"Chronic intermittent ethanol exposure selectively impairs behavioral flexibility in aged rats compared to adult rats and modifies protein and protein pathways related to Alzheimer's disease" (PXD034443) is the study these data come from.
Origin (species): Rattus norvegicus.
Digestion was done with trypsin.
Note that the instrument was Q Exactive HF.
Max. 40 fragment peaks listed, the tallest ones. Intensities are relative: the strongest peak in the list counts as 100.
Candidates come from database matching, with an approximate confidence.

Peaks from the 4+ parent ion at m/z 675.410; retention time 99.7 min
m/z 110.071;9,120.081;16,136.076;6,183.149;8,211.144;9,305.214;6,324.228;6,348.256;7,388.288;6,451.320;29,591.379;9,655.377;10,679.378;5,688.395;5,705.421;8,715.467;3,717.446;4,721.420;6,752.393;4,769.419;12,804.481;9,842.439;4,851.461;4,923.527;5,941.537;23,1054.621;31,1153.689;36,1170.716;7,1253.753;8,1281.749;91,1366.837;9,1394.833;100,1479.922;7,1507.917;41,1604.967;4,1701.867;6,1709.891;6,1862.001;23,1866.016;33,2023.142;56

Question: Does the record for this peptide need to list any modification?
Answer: Yes. Present: a TMTpro tag on the N-terminus, oxidation on M18 and a TMTpro tag on K19.

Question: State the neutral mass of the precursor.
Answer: That works out to 2697.611 Da: (m/z − 1.00728) × 4.

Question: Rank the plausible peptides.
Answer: [TMTpro]-EVLASHLVQLIPILVNGM[Oxidation]K[TMTpro]
Conf.: 0.99
Next best: n/a

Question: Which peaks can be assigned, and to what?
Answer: 451.320 -> y1; 655.377 -> y3; 769.419 -> y4; 717.446 -> b4; 804.481 -> b5; 941.537 -> b6; 1054.621 -> b7; 1153.689 -> b8; 1281.749 -> b9; 1394.833 -> b10; 1507.917 -> b11; 1604.967 -> b12; 591.379 -> y3-64; 705.421 -> y4-64; 752.393 -> y4-17; 851.461 -> y5-17; 923.527 -> b6-18; 1253.753 -> a9; 1366.837 -> a10; 1479.922 -> a11; 183.149 -> internal IP-28; 211.144 -> internal IP; 324.228 -> internal LIP; 110.071 -> immonium H; 305.214 -> intact tag

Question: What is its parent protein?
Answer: Transportin 2 (Tnpo2, D3ZER6), residues 289 to 307.

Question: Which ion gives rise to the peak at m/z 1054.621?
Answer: m/z 1054.621 corresponds to b7, i.e. the first 7 residues (EVLASHL), charge 1+.

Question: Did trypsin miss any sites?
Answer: No.

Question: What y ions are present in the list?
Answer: y1, y3 and y4.